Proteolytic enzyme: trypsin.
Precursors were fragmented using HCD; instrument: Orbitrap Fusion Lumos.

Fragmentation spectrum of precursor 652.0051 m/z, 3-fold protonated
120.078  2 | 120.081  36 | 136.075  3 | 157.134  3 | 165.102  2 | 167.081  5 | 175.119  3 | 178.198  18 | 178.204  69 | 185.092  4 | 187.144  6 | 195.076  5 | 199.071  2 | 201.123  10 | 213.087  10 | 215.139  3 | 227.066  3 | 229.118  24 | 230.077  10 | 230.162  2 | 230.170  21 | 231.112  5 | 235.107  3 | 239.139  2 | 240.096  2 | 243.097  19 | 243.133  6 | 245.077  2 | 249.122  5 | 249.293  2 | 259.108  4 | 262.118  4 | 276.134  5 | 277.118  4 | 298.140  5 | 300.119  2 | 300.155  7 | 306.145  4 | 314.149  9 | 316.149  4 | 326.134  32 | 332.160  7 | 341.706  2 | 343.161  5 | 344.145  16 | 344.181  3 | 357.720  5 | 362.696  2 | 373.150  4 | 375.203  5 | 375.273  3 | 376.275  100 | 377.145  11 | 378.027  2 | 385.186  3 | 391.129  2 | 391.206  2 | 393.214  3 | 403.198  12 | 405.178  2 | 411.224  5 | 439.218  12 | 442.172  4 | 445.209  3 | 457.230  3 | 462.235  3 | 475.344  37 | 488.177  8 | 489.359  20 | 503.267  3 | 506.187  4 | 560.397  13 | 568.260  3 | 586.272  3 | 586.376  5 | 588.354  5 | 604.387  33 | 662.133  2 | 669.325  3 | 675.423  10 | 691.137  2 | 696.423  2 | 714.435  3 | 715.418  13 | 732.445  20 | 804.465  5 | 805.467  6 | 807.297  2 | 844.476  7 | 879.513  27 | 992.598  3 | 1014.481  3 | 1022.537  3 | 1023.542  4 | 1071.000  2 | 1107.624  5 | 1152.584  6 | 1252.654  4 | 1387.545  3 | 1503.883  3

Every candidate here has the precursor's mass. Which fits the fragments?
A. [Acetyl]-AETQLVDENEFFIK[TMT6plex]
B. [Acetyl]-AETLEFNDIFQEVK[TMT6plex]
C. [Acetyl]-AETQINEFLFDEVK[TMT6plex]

B, which is [Acetyl]-AETLEFNDIFQEVK[TMT6plex].

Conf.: 99%
Peak labels: y(1) = 376.28 | y(2) = 475.34 | y(3) = 604.39 | y(4) = 732.45 | y(5) = 879.51 | y(6) = 992.60 | y(7) = 1107.62 | b(2) = 243.10 | b(3) = 344.15 | b(4) = 457.23 | b(5) = 586.27 | y(3)-18 = 586.38 | y(4)-18 = 714.44 | y(4)-17 = 715.42 | y(4)-18^2 = 357.72 | b(3)-18 = 326.13 | b(4)-18 = 439.22 | b(5)-18 = 568.26 | a(3) = 316.15 | TL-28 internal = 187.14 | DI-28 internal = 201.12 | TL internal = 215.14 | DI internal = 229.12 | ND internal = 230.08 | LE internal = 243.13 | EF-28 internal = 249.12 | EF-18 internal = 259.11 | FN internal = 262.12 | FQ internal = 276.13 | EF internal = 277.12 | NDI internal = 343.16 | ETL internal = 344.18 | FND internal = 377.15 | FQE internal = 405.18 | EFND internal = 506.19 | Imm-F = 120.08 | tag ion = 230.17